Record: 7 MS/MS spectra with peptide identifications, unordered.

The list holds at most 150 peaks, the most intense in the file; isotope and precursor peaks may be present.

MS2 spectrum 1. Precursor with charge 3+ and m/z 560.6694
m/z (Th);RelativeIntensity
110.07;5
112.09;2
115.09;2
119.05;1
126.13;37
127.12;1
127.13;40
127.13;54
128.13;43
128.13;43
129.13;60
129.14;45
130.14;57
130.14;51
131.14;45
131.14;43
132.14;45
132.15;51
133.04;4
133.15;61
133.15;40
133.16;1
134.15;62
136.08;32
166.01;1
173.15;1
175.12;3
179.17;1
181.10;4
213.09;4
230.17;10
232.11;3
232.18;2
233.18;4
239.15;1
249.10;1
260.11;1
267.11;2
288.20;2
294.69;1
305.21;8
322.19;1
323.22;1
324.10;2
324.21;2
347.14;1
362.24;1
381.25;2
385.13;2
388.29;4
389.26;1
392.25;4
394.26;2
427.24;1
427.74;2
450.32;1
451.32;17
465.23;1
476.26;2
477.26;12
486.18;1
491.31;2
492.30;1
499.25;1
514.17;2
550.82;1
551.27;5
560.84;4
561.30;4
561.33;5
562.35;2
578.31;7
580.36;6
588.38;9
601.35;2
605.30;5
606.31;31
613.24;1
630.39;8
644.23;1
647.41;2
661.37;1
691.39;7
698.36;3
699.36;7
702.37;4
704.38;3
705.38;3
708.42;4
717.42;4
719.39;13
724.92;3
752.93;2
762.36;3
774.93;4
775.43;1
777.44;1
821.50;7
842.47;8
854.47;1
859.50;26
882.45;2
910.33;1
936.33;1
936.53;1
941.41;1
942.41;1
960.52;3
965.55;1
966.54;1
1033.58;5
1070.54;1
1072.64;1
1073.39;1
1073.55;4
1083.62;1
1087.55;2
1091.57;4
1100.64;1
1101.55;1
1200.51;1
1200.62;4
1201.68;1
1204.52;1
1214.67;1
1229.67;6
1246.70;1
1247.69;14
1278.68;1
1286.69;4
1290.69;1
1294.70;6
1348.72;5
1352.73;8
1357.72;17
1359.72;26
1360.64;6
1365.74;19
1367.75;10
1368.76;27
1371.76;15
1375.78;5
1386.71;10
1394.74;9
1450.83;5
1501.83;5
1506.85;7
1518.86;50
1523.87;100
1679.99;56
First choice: [TMTpro]-SVRPN[Deamidated]LQEK[TMTpro] - 90%
Theoretical neutral mass: 1678.9863 Da | Mass error: +0.0 ppm | Bond coverage: 8 of 8
Fragment ions:
134.15 → reporter
133.15 → reporter
129.13 → reporter
130.14 → reporter
1679.99 → parent
127.13 → reporter
132.15 → reporter
130.14 → reporter
131.14 → reporter
129.14 → reporter
132.14 → reporter
131.14 → reporter
128.13 → reporter
128.13 → reporter
133.15 → reporter
127.13 → reporter
126.13 → reporter
859.50 → b5
451.32 → y1
630.39 → b3-NH3
842.47 → b5-NH3
305.21 → intact tag
821.50 → y4
691.39 → y3-NH3
580.36 → y2
1229.67 → b8
1033.58 → y6
708.42 → y3
392.25 → b1
562.35 → y2-H2O
324.21 → b3++
647.41 → b3
491.31 → b2
112.09 → imm. R-NH3
133.16 → reporter
550.82 → b7++
1201.68 → a8
127.12 → reporter
1072.64 → a7
1100.64 → b7
936.53 → y5
1083.62 → b7-NH3

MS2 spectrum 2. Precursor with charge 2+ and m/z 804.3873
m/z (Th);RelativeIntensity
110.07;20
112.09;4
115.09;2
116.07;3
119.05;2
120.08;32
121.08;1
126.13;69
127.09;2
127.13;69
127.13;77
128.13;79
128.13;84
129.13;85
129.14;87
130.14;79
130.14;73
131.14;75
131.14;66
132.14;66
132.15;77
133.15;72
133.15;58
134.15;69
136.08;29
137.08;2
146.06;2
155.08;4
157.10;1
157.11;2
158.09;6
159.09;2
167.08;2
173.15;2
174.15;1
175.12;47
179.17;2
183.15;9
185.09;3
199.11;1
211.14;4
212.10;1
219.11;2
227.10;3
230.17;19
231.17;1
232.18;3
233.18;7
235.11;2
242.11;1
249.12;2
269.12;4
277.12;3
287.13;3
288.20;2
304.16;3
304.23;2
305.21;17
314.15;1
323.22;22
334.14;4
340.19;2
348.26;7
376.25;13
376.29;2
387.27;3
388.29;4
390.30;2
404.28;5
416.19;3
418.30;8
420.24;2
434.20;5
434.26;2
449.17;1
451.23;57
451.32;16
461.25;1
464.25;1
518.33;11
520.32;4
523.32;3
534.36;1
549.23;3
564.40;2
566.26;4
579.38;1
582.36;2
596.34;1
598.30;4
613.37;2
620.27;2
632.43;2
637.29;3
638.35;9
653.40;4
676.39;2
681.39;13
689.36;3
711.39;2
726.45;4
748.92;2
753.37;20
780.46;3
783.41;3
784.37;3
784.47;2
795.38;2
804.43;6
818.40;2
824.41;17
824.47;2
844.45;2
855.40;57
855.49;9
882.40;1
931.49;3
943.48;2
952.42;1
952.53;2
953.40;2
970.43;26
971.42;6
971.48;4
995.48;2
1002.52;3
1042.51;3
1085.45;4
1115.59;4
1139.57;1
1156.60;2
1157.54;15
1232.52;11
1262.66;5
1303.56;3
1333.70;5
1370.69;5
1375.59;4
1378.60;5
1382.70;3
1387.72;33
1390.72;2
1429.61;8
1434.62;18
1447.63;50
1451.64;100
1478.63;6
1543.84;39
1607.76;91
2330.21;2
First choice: [TMTpro]-AFDDAFADFQ[Deamidated]R - 99%
Theoretical neutral mass: 1606.7588 Da | Mass error: +0.8 ppm | Bond coverage: 10 of 10
Fragment ions:
1607.76 → parent
129.14 → reporter
129.13 → reporter
128.13 → reporter
128.13 → reporter
130.14 → reporter
132.15 → reporter
127.13 → reporter
131.14 → reporter
130.14 → reporter
133.15 → reporter
126.13 → reporter
134.15 → reporter
127.13 → reporter
131.14 → reporter
132.14 → reporter
133.15 → reporter
451.23 → y3
855.40 → y7
175.12 → y1
120.08 → imm. F
970.43 → y8
753.37 → b4
824.41 → b5
305.21 → intact tag
1157.54 → b8
376.25 → b1
1232.52 → y10
638.35 → b3
348.26 → a1
158.09 → y1-NH3
434.20 → y3-NH3
1085.45 → y9
334.14 → int(DAF)
971.48 → b6
112.09 → imm. R-NH3
566.26 → y4
523.32 → b2
1042.51 → b7
287.13 → y2-NH3
637.29 → y5
784.37 → y6
549.23 → y4-NH3
304.16 → y2
620.27 → y5-NH3
157.11 → y1-H2O
795.38 → parent-H2O++
943.48 → a6
953.40 → y8-NH3
952.42 → y8-H2O
449.17 → int(FDDA)
121.08 → imm. F 13C

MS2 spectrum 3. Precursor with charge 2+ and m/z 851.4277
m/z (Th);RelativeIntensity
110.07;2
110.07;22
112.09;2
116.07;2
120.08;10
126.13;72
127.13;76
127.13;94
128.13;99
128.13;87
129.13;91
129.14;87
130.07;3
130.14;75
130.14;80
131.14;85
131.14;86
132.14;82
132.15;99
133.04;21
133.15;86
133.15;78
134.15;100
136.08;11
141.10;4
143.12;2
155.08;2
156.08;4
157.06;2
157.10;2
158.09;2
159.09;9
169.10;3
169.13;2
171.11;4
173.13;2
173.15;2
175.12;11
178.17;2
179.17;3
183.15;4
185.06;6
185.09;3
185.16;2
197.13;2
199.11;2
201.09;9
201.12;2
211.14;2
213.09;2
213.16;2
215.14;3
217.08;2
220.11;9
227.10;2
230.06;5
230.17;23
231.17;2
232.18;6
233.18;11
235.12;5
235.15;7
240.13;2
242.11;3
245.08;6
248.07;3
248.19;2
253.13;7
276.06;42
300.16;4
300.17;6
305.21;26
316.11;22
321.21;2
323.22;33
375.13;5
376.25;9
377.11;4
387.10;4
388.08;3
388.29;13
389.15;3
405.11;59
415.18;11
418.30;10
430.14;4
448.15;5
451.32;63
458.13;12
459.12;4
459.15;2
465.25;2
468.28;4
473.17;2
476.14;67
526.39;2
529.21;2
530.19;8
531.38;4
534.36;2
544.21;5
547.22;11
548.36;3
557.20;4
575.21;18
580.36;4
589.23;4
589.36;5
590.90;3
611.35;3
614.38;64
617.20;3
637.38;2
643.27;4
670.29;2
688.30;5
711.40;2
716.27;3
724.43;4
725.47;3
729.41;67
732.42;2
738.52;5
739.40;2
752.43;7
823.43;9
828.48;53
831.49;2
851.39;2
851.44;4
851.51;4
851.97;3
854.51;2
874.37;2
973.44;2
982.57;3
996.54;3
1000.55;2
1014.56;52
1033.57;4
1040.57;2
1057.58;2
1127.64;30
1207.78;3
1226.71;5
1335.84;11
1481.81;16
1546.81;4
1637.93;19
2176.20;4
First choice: C[Carbamidomethyl]DEAVLWVDYK[TMTpro] - 99%
Theoretical neutral mass: 1700.8404 Da | Mass error: +0.2 ppm | Bond coverage: 9 of 10
Fragment ions:
134.15 → reporter
132.15 → reporter
128.13 → reporter
127.13 → reporter
129.13 → reporter
129.14 → reporter
128.13 → reporter
133.15 → reporter
131.14 → reporter
131.14 → reporter
132.14 → reporter
130.14 → reporter
133.15 → reporter
127.13 → reporter
130.14 → reporter
126.13 → reporter
476.14 → b4
729.41 → y3
614.38 → y2
451.32 → y1
405.11 → b3
828.48 → y4
1014.56 → y5
276.06 → b2
1127.64 → y6
305.21 → intact tag
316.11 → int(DEA)
133.04 → imm. C(cam)
575.21 → b5
458.13 → b4-H2O
547.22 → a5
415.18 → int(DEAV)
136.08 → imm. Y
201.09 → int(EA)
159.09 → imm. W
245.08 → int(DE)
300.17 → int(LW)
1226.71 → y7
448.15 → a4
688.30 → b6
387.10 → b3-H2O
557.20 → b5-H2O
171.11 → int(AV)
377.11 → a3
300.16 → int(EAV)
248.07 → a2
711.40 → y3-H2O
874.37 → b7
185.16 → int(VL-CO)
143.12 → int(AV-CO)
213.16 → int(VL)
670.29 → b6-H2O
217.08 → int(DE-CO)
973.44 → b8

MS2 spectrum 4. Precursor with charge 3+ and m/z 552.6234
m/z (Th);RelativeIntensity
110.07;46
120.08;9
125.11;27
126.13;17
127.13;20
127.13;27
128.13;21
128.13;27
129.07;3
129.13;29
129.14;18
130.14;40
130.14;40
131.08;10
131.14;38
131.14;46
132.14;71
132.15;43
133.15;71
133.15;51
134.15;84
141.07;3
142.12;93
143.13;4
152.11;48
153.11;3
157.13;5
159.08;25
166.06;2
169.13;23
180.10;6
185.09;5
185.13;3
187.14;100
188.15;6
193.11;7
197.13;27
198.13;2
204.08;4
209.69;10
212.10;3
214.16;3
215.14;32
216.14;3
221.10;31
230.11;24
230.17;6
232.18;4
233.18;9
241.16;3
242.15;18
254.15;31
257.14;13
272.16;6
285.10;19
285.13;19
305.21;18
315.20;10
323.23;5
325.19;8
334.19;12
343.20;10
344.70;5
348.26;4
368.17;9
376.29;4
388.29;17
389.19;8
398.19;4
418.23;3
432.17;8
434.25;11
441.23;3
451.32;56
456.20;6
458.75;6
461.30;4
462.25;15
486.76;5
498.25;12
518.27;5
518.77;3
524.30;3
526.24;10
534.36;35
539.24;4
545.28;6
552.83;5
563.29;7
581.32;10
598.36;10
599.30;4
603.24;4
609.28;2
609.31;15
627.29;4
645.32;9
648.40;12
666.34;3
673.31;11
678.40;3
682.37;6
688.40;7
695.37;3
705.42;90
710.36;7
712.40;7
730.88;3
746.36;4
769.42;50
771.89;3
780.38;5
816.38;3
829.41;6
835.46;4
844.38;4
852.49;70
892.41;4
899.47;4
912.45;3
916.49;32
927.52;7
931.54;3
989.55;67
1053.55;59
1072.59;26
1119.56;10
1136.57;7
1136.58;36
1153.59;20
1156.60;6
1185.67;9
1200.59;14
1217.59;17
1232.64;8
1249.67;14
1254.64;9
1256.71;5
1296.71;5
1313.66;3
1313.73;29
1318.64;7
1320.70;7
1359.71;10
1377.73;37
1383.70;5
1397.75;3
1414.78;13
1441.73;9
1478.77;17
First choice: LTGAIMHYGNM[Oxidation]K[TMTpro] - 99%
Theoretical neutral mass: 1654.8496 Da | Mass error: -0.7 ppm | Bond coverage: 9 of 11
Fragment ions:
187.14 → a2
705.42 → y4-CH4SO
134.15 → reporter
133.15 → reporter
132.14 → reporter
451.32 → y1
133.15 → reporter
769.42 → y4
131.14 → reporter
110.07 → imm. H
132.15 → reporter
130.14 → reporter
130.14 → reporter
131.14 → reporter
1377.73 → y10-CH4SO
1136.58 → y7-CH4SO
534.36 → y2-CH4SO
215.14 → b2
254.15 → b3-H2O
129.13 → reporter
128.13 → reporter
197.13 → b2-H2O
127.13 → reporter
230.11 → int(TGA)
128.13 → reporter
127.13 → reporter
305.21 → intact tag
129.14 → reporter
242.15 → int(GAI)
126.13 → reporter
1478.77 → y11-CH4SO
1249.67 → y8-CH4SO
1200.59 → y7
648.40 → y3-CH4SO
343.20 → b4
315.20 → a4
598.36 → y2
1441.73 → y10
325.19 → b4-H2O
432.17 → int(MHY)
1320.70 → y9-CH4SO
712.40 → y3
188.15 → a2 13C
272.16 → b3
1313.66 → y8
771.89 → y11++
212.10 → int(TGA-H2O)
695.37 → y3-NH3
216.14 → b2 13C
198.13 → b2-H2O 13C

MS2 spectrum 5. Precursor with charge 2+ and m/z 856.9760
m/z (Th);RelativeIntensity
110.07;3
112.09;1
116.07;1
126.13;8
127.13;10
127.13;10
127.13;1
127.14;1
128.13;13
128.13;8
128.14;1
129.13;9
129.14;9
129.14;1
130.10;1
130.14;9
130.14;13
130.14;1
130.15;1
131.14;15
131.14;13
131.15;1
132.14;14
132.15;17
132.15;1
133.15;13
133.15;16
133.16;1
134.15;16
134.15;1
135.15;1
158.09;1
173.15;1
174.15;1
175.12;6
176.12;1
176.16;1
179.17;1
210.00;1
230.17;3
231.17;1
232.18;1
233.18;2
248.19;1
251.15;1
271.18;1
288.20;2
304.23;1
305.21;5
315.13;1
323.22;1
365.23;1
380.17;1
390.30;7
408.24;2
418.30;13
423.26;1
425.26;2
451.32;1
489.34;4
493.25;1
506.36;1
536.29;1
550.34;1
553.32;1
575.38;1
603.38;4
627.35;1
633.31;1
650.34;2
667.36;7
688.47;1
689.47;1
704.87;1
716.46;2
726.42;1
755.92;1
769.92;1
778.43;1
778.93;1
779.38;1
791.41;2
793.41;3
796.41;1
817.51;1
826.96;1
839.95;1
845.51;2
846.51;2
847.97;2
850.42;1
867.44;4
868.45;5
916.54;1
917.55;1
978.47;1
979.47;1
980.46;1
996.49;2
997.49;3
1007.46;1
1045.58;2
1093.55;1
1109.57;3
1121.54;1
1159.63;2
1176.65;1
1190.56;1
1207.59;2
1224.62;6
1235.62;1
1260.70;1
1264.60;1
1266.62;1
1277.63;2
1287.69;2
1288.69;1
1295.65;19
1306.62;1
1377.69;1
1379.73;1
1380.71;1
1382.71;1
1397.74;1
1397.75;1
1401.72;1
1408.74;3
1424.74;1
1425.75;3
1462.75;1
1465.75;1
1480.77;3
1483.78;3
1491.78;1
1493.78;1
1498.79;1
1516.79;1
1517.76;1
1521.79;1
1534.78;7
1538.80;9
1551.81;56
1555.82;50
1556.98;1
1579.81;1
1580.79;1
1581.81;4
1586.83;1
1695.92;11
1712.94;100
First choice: [TMTpro]-IANLEAENQHLR selected as M+1 - 99%
Theoretical neutral mass: 1710.9338 Da | Bond coverage: 11 of 11
Fragment ions:
132.15 → reporter
134.15 → reporter
133.15 → reporter
131.14 → reporter
132.14 → reporter
130.14 → reporter
131.14 → reporter
418.30 → b1
133.15 → reporter
128.13 → reporter
127.13 → reporter
127.13 → reporter
129.14 → reporter
129.13 → reporter
130.14 → reporter
128.13 → reporter
126.13 → reporter
390.30 → a1
667.36 → y5
175.12 → y1
305.21 → intact tag
868.45 → y7 13C
489.34 → b2
867.44 → y7
603.38 → b3
1109.57 → y9
997.49 → y8 13C
1425.75 → b10 13C
110.07 → imm. H
846.51 → b5 13C
1045.58 → b7
1287.69 → b9
716.46 → b4
1277.63 → y11-NH3
425.26 → y3
845.51 → b5
650.34 → y5-NH3
1159.63 → b8
288.20 → y2
996.49 → y8
408.24 → y3-NH3
553.32 → y4
796.41 → y6
850.42 → y7-NH3
917.55 → b6 13C
176.12 → y1 13C
575.38 → a3
916.54 → b6
132.15 → reporter
979.47 → y8-H2O 13C
1288.69 → b9 13C
158.09 → y1-NH3
134.15 → reporter
131.15 → reporter
689.47 → a4 13C
817.51 → a5
130.14 → reporter
133.16 → reporter
130.15 → reporter
1424.74 → b10
688.47 → a4
128.14 → reporter
129.14 → reporter
271.18 → y2-NH3
536.29 → y4-NH3
127.14 → reporter
135.15 → reporter
779.38 → y6-NH3
127.13 → reporter
112.09 → imm. R-NH3
978.47 → y8-H2O

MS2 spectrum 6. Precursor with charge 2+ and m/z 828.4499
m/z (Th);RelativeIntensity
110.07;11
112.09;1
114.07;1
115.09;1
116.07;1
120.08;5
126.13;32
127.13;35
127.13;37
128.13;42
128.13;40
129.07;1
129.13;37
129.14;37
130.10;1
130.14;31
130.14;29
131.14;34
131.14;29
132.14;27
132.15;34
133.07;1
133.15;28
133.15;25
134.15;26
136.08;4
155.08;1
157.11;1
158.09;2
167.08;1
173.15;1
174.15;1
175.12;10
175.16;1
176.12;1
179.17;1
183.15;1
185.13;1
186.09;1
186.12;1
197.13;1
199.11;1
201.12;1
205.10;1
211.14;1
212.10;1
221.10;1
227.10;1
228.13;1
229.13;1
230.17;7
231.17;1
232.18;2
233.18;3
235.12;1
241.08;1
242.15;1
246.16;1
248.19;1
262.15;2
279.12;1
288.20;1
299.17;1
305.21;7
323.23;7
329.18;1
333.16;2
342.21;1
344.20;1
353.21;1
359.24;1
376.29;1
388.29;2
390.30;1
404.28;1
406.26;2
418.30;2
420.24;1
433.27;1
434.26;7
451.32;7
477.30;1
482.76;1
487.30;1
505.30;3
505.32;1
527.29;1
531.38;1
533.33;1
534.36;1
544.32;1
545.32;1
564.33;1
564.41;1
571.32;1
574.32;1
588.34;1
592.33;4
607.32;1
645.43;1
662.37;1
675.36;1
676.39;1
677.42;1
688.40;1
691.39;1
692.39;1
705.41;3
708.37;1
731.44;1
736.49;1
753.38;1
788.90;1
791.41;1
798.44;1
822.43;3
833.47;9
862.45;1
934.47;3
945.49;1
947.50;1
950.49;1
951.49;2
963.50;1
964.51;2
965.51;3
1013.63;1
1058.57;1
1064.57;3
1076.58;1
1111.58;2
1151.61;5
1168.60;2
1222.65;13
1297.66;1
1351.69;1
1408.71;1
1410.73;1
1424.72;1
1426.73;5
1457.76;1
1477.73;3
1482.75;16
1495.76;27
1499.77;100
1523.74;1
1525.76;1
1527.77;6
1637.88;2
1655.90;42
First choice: [TMTpro]-EASLQMFGQLAR selected as M+1 - 99%
Theoretical neutral mass: 1653.8833 Da | Bond coverage: 11 of 11
Fragment ions:
128.13 → reporter
128.13 → reporter
129.14 → reporter
127.13 → reporter
129.13 → reporter
127.13 → reporter
131.14 → reporter
132.15 → reporter
126.13 → reporter
130.14 → reporter
131.14 → reporter
130.14 → reporter
133.15 → reporter
132.14 → reporter
134.15 → reporter
133.15 → reporter
175.12 → y1
833.47 → b5
434.26 → b1
305.21 → intact tag
120.08 → imm. F
592.33 → b3
822.43 → y7
505.30 → b2
705.41 → b4
965.51 → b6 13C
964.51 → b6
158.09 → y1-NH3
406.26 → a1
951.49 → y8 13C
1111.58 → b7
1168.60 → b8
112.09 → imm. R-NH3
692.39 → y6 13C
359.24 → y3
950.49 → y8
246.16 → y2
545.32 → y5 13C
544.32 → y5
229.13 → y2-NH3
691.39 → y6
564.33 → a3
342.21 → y3-NH3
176.12 → y1 13C
157.11 → y1-H2O
527.29 → y5-NH3
477.30 → a2
574.32 → b3-H2O
677.42 → a4
487.30 → y4

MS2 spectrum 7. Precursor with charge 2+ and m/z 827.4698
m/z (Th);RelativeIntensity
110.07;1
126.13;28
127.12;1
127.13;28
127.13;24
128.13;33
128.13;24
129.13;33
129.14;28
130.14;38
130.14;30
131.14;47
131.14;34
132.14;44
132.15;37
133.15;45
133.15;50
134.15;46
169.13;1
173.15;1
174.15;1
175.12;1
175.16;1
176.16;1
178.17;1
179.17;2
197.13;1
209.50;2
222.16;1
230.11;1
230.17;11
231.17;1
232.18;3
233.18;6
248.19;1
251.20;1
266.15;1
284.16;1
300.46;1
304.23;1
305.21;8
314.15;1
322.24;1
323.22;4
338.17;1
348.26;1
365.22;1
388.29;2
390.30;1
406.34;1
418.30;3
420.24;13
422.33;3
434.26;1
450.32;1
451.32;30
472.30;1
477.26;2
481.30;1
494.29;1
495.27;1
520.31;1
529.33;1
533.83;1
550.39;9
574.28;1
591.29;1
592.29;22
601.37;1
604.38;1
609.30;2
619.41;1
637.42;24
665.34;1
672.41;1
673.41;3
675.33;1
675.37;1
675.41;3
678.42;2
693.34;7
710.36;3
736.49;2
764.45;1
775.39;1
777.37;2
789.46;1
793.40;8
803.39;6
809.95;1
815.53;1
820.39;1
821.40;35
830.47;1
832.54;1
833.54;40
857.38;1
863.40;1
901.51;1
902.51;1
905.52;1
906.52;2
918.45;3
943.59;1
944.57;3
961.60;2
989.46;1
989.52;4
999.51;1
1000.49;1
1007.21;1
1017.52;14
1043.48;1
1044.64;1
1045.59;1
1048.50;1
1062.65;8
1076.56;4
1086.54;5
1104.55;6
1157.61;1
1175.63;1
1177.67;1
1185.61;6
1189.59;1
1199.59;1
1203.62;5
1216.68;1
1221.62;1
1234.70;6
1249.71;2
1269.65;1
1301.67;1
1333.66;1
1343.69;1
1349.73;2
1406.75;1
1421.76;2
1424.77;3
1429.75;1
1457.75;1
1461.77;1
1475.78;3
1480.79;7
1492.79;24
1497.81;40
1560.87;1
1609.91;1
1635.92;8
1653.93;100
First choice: [TMTpro]-DGN[Deamidated]TQPVSVK[TMTpro] - 99%
Theoretical neutral mass: 1652.9230 Da | Mass error: +1.2 ppm | Bond coverage: 9 of 9
Fragment ions:
1653.93 → parent
133.15 → reporter
131.14 → reporter
134.15 → reporter
133.15 → reporter
132.14 → reporter
833.54 → y5
130.14 → reporter
132.15 → reporter
821.40 → b5
131.14 → reporter
129.13 → reporter
128.13 → reporter
451.32 → y1
130.14 → reporter
129.14 → reporter
127.13 → reporter
126.13 → reporter
128.13 → reporter
127.13 → reporter
637.42 → y3
592.29 → b3
1017.52 → b7
420.24 → b1
550.39 → y2
1062.65 → y7
793.40 → a5
305.21 → intact tag
693.34 → b4
1104.55 → b8
803.39 → b5-H2O
1234.70 → y9
1185.61 → b9-H2O
1086.54 → b8-H2O
1203.62 → b9
989.52 → a7
918.45 → b6
944.57 → y6-NH3
736.49 → y4
961.60 → y6
477.26 → b2
815.53 → y5-H2O
665.34 → a4
266.15 → int(PVS-H2O)
675.33 → b4-H2O
1175.63 → a9
284.16 → int(PVS)
619.41 → y3-H2O
169.13 → int(PV-CO)
943.59 → y6-H2O
197.13 → int(PV)
230.11 → int(TQ)
1177.67 → y8
999.51 → b7-H2O
1216.68 → y9-H2O
472.30 → y6-H2O++
1044.64 → y7-H2O
574.28 → b3-H2O
1000.49 → b7-NH3
127.12 → reporter

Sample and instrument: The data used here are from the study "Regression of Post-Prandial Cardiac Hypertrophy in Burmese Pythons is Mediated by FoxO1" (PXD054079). This one is from Python bivittatus. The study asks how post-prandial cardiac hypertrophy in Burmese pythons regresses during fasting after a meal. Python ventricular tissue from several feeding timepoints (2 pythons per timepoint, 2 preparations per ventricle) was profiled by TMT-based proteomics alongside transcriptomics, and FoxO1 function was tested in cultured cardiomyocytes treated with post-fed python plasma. Proteins were digested with trypsin. Which instrument? Q Exactive HF-X. Fragment peaks have been charge-reduced to 1+ wherever their charge could be determined.